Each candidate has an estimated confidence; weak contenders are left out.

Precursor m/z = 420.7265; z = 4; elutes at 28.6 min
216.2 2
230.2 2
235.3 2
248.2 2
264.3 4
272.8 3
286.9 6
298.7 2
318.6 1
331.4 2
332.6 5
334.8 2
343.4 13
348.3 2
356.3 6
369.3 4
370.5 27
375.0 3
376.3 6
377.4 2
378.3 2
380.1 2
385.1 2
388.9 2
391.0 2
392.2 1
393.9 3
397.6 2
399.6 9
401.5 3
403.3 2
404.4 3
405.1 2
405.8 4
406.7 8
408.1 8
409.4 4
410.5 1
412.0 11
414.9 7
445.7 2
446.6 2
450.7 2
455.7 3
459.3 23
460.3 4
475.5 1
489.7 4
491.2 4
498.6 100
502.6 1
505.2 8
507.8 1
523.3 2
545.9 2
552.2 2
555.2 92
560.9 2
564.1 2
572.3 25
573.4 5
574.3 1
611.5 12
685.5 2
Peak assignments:
- y3 +GHR, 369.3
- y6²⁺ +HLE, 375.0
- y8²⁺ +C[+57.0215]S, 498.6
- y9²⁺ +L, 555.2
- y9³⁺, 370.5
- y10³⁺ +I, 408.1
- b2 +[+229.1629]-TQ, 459.3
- b3 +I, 572.3
- b4²⁺ +L, 343.4
- y5 or y10²⁺, 611.5
- b2+i, 460.3
- b3+i, 573.4
Matches: {"[+229.1629]-TQILC[+57.0215]SHLEGHR": 0.98}
Modifications: a TMT 6/10/11-plex tag on the N-terminus and carbamidomethylation on C5
Molecular formula: C68[13C]4H119N22[15N]O21S
Calculated monoisotopic mass: 1678.8776 Da
Error: -0.4 ppm
Intensity explained: 66%
Bond coverage: 5 of 11
Source protein: Wolframin (WFS1, O76024)
Organism: Homo sapiens

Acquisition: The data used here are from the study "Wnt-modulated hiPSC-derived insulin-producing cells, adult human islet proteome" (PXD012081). Biological source: Homo sapiens. Conditions of this sample: run type: fraction series; material: hiPSC-derived pancreatic endocrine cells and adult pancreatic islets (mixed in TMT pool); extract: basic pH reversed-phase peptide fraction. Protein cleavage by trypsin. Note that the data were acquired on Orbitrap Fusion with CID fragmentation. Fragment tolerance: 0.5 m/z.